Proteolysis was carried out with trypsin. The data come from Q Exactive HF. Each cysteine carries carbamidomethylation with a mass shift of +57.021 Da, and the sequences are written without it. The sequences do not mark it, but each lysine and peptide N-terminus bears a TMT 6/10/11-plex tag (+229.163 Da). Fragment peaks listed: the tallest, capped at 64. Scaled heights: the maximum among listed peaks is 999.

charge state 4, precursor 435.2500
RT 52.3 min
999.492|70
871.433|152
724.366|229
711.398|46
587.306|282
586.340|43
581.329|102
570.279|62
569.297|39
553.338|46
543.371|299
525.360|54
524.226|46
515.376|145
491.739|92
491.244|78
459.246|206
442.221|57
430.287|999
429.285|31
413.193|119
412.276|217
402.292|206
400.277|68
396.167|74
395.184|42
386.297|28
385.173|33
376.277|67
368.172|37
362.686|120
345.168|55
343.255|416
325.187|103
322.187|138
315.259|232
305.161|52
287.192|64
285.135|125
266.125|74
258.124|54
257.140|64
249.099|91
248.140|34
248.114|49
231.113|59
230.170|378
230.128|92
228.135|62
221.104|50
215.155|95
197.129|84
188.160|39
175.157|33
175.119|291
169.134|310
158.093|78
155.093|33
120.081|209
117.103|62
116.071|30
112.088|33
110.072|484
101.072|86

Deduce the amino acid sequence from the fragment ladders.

The 4+ precursor at m/z 435.2500 corresponds to a neutral mass of 1736.971 Da.

y ions in order from the C-terminus, measured from water plus a proton (19.018):
y1 175.119: +156.101 = R
y2 322.187: +147.068 = F
y3 459.246: +137.059 = H
y4 587.306: +128.060 = Q
y5 724.366: +137.060 = H
y6 871.433: +147.067 = F
y7 999.492: +128.059 = Q
Taking the last y ion from MH+ leaves 738.49 = a gap (residues unknown)

b series, N-terminal end first, starting from the mass of a proton (1.007):
b1 343.255: +342.248 = L/I with the terminal +229.16
b2 430.287: +87.032 = S
b3 543.371: +113.084 = L/I

Between the cleavages of b 543.371 and y 999.492, by the precursor mass: 196.12 = a gap that fits P + V (order open)

Reading, N- to C-terminus: LSL[196.12]QFHQHFR (unresolved stretches are given as masses). Each L may be isoleucine.

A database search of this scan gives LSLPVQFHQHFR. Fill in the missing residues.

PV accounts for the 196.12 gap (calc. 196.121).
The peptide's calculated mass is 1736.968 Da.

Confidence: very strong
Marked peaks: 101.072 is imm. Q; 110.072 is imm. H; 112.088 is imm. R-NH3; 120.081 is imm. F; 158.093 is y1-NH3+; 169.134 is int PV-CO; 175.119 is y1+; 197.129 is int PV; 228.135 is int VQ; 230.128 is y3++; 230.170 is tag ion; 257.140 is int FH-CO; 266.125 is int HQ; 285.135 is int FH; 305.161 is y2-NH3+; 315.259 is a1+; 322.187 is y2+; 325.187 is int PVQ; 343.255 is b1+; 362.686 is y5++; 402.292 is a2+; 412.276 is b2-H2O+; 413.193 is int QFH; 430.287 is b2+; 442.221 is y3-NH3+; 459.246 is y3+; 491.739 is y7-NH3++; 515.376 is a3+; 525.360 is b3-H2O+; 543.371 is b3+; 569.297 is y4-H2O+; 570.279 is y4-NH3+; 587.306 is y4+; 724.366 is y5+; 871.433 is y6+; 999.492 is y7+